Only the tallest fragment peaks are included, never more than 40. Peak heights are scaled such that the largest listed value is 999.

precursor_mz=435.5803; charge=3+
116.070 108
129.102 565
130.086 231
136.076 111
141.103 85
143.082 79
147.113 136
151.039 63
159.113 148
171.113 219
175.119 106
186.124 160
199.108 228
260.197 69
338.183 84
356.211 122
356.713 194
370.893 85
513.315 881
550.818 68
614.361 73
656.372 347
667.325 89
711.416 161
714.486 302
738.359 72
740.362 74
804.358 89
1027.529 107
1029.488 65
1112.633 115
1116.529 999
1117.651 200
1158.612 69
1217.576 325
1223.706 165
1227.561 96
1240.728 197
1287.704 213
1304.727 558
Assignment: KAM(+15.99)EDGGVKLLK [90%]
PTMs: oxidation on M3
Chemical formula: C56H101N15O18S
Theoretical neutral mass: 1303.7170 Da
Precursor mass error: +1.6 ppm
Share of listed intensity explained: 29%
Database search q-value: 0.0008
Species: Homo sapiens
Observed mass: 1303.719 Da
Order not fixed by the main ion series: K1-D5, G6-V8, K9-L10
Labelled peaks:
116.070 108 ?
129.102 565 y1-H2O
130.086 231 y1-NH3
136.076 111 ?
141.103 85 ?
143.082 79 ?
147.113 136 y1
151.039 63 ?
159.113 148 ?
171.113 219 ?
175.119 106 ?
186.124 160 ?
199.108 228 ?
260.197 69 y2
338.183 84 ?
356.211 122 ?
356.713 194 ?
370.893 85 ?
513.315 881 ?
550.818 68 ?
614.361 73 ?
656.372 347 ?
667.325 89 ?
711.416 161 ?
714.486 302 y7
738.359 72 ?
740.362 74 b8-CH4SO
804.358 89 b8
1027.529 107 b10-H2O
1029.488 65 ?
1112.633 115 y11-CH4SO
1116.529 999 ?
1117.651 200 ?
1158.612 69 b11
1217.576 325 ?
1223.706 165 ?
1227.561 96 ?
1240.728 197 ?
1287.704 213 ?
1304.727 558 prec

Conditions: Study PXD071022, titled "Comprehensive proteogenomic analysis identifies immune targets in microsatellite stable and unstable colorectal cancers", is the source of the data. The sample was prepared from Homo sapiens. Sample conditions: material: primary tumor tissue (colon); clinical group: colorectal adenocarcinoma; extract: HLA class I peptides (W6/32 immunoprecipitation). Note that the peptides were measured with no protease digestion. Instrument = Orbitrap Ascend.